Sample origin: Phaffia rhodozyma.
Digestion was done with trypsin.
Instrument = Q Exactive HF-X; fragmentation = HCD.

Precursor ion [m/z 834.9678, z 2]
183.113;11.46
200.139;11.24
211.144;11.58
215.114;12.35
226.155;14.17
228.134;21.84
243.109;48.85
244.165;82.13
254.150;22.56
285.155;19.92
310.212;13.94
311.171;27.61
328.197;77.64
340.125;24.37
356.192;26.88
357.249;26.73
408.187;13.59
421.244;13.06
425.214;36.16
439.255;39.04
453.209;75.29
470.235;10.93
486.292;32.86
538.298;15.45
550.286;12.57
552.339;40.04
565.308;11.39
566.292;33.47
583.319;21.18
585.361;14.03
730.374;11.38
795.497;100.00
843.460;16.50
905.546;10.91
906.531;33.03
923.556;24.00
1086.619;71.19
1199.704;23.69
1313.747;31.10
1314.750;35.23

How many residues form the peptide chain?
Number of residues: 16.

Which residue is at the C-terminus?
Residue: lysine (K).

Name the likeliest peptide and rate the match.
  GGAGLNLYQPLVELPK - high

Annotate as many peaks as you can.
200.139: internal LN-CO | 211.144: internal PL | 215.114: a4 | 226.155: y2-H2O | 228.134: internal LN | 243.109: b4 | 244.165: y2 | 285.155: internal GLN | 310.212: internal PLV | 328.197: a5 | 356.192: b5 | 357.249: y3 | 439.255: internal PLVE | 453.209: b6-NH3 | 470.235: b6 | 486.292: y4 | 552.339: internal PLVEL | 565.308: b7-H2O | 566.292: b7-NH3 | 583.319: b7 | 585.361: y5 | 795.497: y7 | 905.546: y8-H2O | 906.531: y8-NH3 | 923.556: y8 | 1086.619: y9 | 1199.704: y10 | 1313.747: y11 | 1314.750: y11 M+1

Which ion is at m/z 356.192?
Peak at m/z 356.192, assigned b5: the first 5 residues (GGAGL), charge 1+.

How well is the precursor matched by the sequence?
The m/z should be 834.9696 in theory, so the error is -2.2 ppm.

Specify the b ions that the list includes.
b4, b5, b6 and b7.

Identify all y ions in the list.
y2, y3, y4, y5, y7, y8, y9, y10 and y11.